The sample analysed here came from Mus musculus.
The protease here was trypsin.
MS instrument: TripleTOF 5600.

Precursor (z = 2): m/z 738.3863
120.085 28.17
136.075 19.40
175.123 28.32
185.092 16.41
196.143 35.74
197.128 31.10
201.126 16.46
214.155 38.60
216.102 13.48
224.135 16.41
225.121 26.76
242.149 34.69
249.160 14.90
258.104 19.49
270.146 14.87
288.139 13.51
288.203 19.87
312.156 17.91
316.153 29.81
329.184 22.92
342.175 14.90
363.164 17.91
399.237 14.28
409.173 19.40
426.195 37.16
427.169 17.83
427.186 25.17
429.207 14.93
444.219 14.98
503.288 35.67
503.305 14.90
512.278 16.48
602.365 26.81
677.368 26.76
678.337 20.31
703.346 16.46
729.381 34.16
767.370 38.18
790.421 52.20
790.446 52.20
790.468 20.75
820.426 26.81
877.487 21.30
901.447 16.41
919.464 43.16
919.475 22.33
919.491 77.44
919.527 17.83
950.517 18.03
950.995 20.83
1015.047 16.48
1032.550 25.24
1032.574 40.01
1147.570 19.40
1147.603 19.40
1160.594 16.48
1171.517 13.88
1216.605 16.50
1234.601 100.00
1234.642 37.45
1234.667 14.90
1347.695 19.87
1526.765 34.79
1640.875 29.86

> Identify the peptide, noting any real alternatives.
QLSDLESTVSQLR
Conf.: 0.99

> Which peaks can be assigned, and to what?
175.123 y1; 288.203 y2; 602.365 y5; 790.446 y7; 919.491 y8; 1032.574 y9; 1147.603 y10; 1234.642 y11; 242.149 b2; 329.184 b3; 399.237 y3-NH3; 225.121 b2-NH3; 312.156 b3-NH3; 426.195 b4-H2O; 427.186 b4-NH3; 214.155 a2; 729.381 precursor-H2O(2+); 316.153 internal LSD

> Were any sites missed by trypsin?
No missed cleavages.

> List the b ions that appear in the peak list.
b2 and b3.